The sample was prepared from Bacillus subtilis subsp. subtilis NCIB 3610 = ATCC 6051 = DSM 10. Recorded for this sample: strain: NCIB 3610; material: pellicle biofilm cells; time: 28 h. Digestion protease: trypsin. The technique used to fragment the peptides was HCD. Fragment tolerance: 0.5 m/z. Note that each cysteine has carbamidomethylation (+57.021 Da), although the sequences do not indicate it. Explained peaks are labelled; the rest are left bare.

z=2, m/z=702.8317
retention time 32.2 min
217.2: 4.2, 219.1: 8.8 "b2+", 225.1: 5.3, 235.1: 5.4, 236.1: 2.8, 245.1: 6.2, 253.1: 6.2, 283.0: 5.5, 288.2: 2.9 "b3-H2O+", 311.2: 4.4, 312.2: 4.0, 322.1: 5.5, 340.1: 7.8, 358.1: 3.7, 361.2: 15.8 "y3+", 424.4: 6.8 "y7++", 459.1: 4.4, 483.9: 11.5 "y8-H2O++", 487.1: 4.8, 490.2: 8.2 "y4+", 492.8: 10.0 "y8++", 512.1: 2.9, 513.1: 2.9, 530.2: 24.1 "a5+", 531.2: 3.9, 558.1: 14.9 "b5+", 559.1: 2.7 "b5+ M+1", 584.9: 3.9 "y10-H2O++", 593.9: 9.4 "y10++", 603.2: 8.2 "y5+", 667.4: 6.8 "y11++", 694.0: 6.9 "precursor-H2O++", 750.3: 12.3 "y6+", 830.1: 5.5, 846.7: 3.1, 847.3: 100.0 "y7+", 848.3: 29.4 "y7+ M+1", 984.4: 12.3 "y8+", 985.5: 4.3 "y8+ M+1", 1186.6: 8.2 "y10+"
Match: AFSDHPFLEGER, high, 99%
PTMs: none
Chemical formula: C63H89N17O20
Theoretical neutral mass: 1403.6470 Da
Error: +1.3 ppm
Explained intensity: 78%
Bonds covered: 8 of 11
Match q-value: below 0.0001
Neutral mass: 1403.649 Da
Stretches of unproven order: S3-D4, G10-R12